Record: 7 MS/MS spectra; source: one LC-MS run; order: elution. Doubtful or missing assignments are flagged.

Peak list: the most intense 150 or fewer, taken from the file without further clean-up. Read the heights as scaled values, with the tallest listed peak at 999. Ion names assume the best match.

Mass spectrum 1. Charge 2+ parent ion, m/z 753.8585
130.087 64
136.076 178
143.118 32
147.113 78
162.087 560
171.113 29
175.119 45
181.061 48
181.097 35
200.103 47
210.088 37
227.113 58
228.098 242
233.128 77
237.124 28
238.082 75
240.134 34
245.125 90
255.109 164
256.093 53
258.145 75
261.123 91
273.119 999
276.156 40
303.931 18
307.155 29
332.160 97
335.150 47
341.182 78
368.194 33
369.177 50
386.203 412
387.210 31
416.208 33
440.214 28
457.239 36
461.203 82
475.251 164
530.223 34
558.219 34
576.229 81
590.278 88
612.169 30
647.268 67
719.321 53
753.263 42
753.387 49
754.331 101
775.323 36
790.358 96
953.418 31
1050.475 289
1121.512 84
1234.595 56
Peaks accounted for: 147.11 = y(1), 276.16 = y(2), 475.25 = y(4), 590.28 = y(5), 719.32 = y(6), 790.36 = y(7), 953.42 = y(8), 1050.48 = y(9), 1121.51 = y(10), 1234.60 = y(11), 273.12 = b(2), 386.20 = b(3), 457.24 = b(4), 130.09 = y(1)-NH3, 258.15 = y(2)-H2O, 255.11 = b(2)-H2O, 256.09 = b(2)-NH3, 368.19 = b(3)-H2O, 369.18 = b(3)-NH3, 440.21 = b(4)-NH3, 245.13 = a(2), 200.10 = internal AQ, 233.13 = internal PY-CO, 261.12 = internal PY, 332.16 = internal APY, 461.20 = internal PYAE, 576.23 = internal PYAED, 647.27 = internal PYAEDA, 136.08 = immonium Y, 387.21 = b(3) iso1
Best candidate: (+57.02)-SQLAPYAEDAQEK
Confidence: medium, 65%
Neutral mass: 1505.702 Da

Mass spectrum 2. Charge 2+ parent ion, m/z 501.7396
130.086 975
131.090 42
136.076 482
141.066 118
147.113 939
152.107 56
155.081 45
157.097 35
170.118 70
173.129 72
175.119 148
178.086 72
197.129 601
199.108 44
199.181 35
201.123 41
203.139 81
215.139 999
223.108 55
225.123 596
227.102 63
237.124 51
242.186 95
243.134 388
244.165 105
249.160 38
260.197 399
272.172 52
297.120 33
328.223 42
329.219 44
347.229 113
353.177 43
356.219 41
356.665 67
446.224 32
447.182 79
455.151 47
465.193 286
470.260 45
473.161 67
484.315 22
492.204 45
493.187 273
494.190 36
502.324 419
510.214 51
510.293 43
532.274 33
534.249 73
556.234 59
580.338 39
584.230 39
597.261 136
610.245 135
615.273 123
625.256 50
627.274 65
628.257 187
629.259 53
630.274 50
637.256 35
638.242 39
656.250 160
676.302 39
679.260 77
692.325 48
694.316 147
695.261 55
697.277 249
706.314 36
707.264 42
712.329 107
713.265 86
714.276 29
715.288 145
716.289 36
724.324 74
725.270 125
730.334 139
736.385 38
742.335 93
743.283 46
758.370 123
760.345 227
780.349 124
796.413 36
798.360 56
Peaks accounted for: 147.11 = y(1), 260.20 = y(2), 347.23 = y(3), 510.29 = y(4), 760.35 = y(6), 243.13 = b(2), 493.19 = b(4), 656.25 = b(5), 743.28 = b(6), 130.09 = y(1)-NH3, 242.19 = y(2)-H2O, 329.22 = y(3)-H2O, 742.34 = y(6)-H2O, 225.12 = b(2)-H2O, 638.24 = b(5)-H2O, 725.27 = b(6)-H2O, 215.14 = a(2), 465.19 = a(4), 628.26 = a(5), 715.29 = a(6), 173.13 = internal SL-CO, 201.12 = internal SL, 136.08 = immonium Y, 131.09 = y(1)-NH3 iso1, 494.19 = b(4) iso1, 629.26 = a(5) iso1, 716.29 = a(6) iso1
Best candidate: ELPEYSLK with an aluminium ion in place of three protons (+23.958 Da) (unlocalised)
Confidence: fairly high, 90%
Neutral mass: 1001.465 Da

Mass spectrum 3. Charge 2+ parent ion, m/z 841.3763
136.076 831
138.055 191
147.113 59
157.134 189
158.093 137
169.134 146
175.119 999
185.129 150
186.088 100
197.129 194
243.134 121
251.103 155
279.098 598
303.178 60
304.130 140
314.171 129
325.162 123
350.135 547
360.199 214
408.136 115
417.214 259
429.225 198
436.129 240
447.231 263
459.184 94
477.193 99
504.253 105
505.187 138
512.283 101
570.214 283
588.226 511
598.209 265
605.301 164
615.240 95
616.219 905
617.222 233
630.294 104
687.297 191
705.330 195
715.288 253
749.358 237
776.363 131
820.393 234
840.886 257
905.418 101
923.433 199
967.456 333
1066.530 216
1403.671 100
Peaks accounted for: 175.12 = y(1), 303.18 = y(2), 360.20 = y(3), 447.23 = y(4), 605.30 = y(6), 749.36 = y(8), 820.39 = y(9), 967.46 = y(10), 1066.53 = y(11), 279.10 = b(2), 350.14 = b(3), 616.22 = b(5), 715.29 = b(6), 158.09 = y(1)-NH3, 429.23 = y(4)-H2O, 598.21 = b(5)-H2O, 251.10 = a(2), 588.23 = a(5), 687.30 = a(6), 157.13 = internal AL-CO, 185.13 = internal AL, 186.09 = internal GQ, 136.08 = immonium Y, 617.22 = b(5) iso1
Best candidate: YDALEVFAGSGTSGQR with an aluminium ion in place of three protons (+23.958 Da) (unlocalised)
Confidence: fairly high, 90%
Neutral mass: 1680.738 Da

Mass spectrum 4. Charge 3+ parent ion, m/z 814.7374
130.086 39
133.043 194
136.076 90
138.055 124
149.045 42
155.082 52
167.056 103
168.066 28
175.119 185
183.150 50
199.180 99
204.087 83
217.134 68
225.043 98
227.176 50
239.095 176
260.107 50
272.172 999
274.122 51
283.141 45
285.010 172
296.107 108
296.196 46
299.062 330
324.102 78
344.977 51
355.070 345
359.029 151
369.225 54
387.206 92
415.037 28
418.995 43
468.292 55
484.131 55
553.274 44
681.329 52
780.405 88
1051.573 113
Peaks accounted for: 175.12 = y(1), 272.17 = y(2), 1051.57 = y(9), 227.18 = b(2), 387.21 = b(3), 780.41 = y(16)-H2O++, 199.18 = a(2), 283.14 = internal QPG, 484.13 = internal C(+57.02)YC(+57.02), 133.04 = immonium C(cam), 136.08 = immonium Y
Best candidate: LLC(+57.02)YC(+57.02)PGGGAGGVQPGFLLHDPR isolated at M+1
Confidence: low, 60%
Neutral mass: 2441.190 Da (M+1 peak)

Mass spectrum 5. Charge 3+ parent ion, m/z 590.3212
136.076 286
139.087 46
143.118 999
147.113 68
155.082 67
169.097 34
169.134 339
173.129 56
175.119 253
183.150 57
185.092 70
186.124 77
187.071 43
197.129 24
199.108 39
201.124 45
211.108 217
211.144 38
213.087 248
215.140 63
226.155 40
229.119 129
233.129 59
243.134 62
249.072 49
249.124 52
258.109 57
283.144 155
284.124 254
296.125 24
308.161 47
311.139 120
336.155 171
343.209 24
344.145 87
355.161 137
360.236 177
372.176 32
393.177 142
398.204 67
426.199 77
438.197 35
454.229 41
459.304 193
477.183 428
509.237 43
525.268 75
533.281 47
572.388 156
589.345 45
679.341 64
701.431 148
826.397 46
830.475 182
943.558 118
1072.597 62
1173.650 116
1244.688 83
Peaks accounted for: 175.12 = y(1), 360.24 = y(3), 459.30 = y(4), 572.39 = y(5), 701.43 = y(6), 830.48 = y(7), 943.56 = y(8), 1072.60 = y(9), 1173.65 = y(10), 1244.69 = y(11), 454.23 = b(4), 525.27 = b(5), 826.40 = b(8), 343.21 = y(3)-NH3, 679.34 = b(7)-H2O, 143.12 = a(1), 258.11 = internal DAA, 284.12 = internal PDA, 355.16 = internal PDAA, 372.18 = internal ELE, 426.20 = internal PDAAA
Best candidate: (+57.02)-LPDAAATELEELVGKR
Confidence: medium, 65%
Competing matches: LPD(+57.02)AAATELEELVGKR (very low, 10%)
Neutral mass: 1767.942 Da

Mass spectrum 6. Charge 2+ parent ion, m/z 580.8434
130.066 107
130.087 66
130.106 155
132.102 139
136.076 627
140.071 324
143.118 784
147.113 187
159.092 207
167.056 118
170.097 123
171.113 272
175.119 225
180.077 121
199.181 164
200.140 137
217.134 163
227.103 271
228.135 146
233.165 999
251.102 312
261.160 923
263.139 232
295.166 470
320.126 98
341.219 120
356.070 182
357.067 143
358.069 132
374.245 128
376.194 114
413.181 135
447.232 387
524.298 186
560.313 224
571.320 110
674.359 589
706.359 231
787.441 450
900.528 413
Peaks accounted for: 147.11 = y(1), 674.36 = y(6), 787.44 = y(7), 900.53 = y(8), 261.16 = b(2), 374.25 = b(3), 130.09 = y(1)-NH3, 233.17 = a(2)
Best candidate: FILIQN(+0.98)RAGK
Confidence: very low, 35%
Competing matches: FILIQ(+0.98)NRAGK (very low, 30%); FILIQNR(+0.98)AGK (very low, 10%)
Neutral mass: 1159.672 Da

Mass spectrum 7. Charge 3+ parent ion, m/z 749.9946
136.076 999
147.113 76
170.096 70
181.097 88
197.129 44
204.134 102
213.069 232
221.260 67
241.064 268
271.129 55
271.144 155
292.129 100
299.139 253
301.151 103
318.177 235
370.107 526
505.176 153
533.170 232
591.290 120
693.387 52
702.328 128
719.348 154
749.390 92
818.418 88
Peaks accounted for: 147.11 = y(1), 204.13 = y(2), 318.18 = y(3), 591.29 = y(5), 719.35 = y(6), 818.42 = y(7), 241.06 = b(2), 370.11 = b(3), 533.17 = b(4), 301.15 = y(3)-NH3, 702.33 = y(6)-NH3, 213.07 = a(2), 505.18 = a(4), 292.13 = internal YQ, 136.08 = immonium Y
Best candidate: C(+39.99)PEYYQLDGSSFVQC(+57.02)INGK
Confidence: medium, 75%
Neutral mass: 2246.962 Da

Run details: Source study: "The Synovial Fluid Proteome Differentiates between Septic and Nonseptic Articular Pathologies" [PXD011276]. Taxon: Equus caballus. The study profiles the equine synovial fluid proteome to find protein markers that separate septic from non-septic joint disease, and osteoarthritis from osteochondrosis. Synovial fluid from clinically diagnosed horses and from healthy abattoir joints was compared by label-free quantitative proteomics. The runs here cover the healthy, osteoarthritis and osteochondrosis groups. The sample: material: synovial fluid; health: healthy; collection: post mortem, abattoir; extract: ProteoMiner low-abundance protein enrichment, on-bead tryptic digest. The protease here was trypsin. Spectra were acquired on Q Exactive.